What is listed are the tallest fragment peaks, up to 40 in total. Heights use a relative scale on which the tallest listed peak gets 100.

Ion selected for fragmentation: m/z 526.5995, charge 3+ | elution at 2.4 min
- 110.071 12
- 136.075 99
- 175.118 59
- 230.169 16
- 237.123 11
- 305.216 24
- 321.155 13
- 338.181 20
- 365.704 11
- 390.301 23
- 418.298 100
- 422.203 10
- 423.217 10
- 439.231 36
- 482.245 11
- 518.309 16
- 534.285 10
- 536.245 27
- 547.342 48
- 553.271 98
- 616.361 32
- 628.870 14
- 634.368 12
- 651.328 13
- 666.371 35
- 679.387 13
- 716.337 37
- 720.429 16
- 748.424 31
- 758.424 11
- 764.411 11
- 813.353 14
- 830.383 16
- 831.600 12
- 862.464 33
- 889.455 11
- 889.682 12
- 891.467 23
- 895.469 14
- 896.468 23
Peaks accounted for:
- 175.118: y1
- 338.181: y2
- 439.231: y3
- 553.271: y4
- 716.337: y5
- 830.383: y6
- 418.298: b1
- 547.342: b2
- 634.368: b3
- 748.424: b4
- 862.464: b5
- 321.155: y2-NH3
- 422.203: y3-NH3
- 536.245: y4-NH3
- 813.353: y6-NH3
- 616.361: b3-H2O
- 390.301: a1
- 136.075: immonium Y
- 305.216: tag ion
Suggested sequence: [+304.2071]-LESNNYNTYR (prob. 99%)
Formula: C62[13C]7H105N17[15N]2O23 | Calculated monoisotopic mass: 1576.7806 Da | Precursor mass error: -2.5 ppm | Matched intensity: 71% | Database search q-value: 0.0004 | Taxon: Homo sapiens | Measured neutral mass: 1576.777 Da

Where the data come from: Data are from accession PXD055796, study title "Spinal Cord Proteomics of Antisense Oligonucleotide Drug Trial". Sample species: Homo sapiens. The sample: run type: fraction series; material: spinal cord tissue; extract: high-pH reversed-phase peptide fraction; fraction: 62. The protein sample was treated with trypsin for digestion. Spectra from Orbitrap Astral, fragmentation method HCD.